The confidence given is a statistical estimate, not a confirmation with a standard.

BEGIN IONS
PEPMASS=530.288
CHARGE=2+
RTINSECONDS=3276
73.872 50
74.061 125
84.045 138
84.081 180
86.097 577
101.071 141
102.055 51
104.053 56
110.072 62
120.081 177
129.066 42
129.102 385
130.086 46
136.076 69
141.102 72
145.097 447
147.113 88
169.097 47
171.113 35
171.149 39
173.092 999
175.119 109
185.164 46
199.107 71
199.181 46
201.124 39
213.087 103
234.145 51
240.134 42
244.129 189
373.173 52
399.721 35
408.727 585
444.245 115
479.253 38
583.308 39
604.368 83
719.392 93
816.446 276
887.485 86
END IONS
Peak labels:
  74.061 a1
  84.081 imm(K-17)
  86.097 imm(L/I)
  129.102 y1-18
  130.086 y1-17
  141.102 internal AP-28
  145.097 a2
  147.113 y1
  169.097 internal AP
  171.113 internal GL
  173.092 b2
  201.124 internal LS
  213.087 internal PD
  234.145 y2
  240.134 internal AAP
  244.129 b3
  373.173 internal DSGL
  399.721 y8-18^2+
  408.727 y8^2+
  444.245 y9^2+
  583.308 internal PDSGLL
  604.368 y6
  719.392 y7
  816.446 y8
  887.485 y9
Putative IDs: {"TAAPDSGLLSK": 0.99}
Modifications: none
Taxon: Nematostella vectensis
Measured neutral mass: 1058.561 Da

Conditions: Sample origin: Nematostella vectensis. The sample was digested using trypsin. The spectra come from Q Exactive, and fragmentation was by HCD.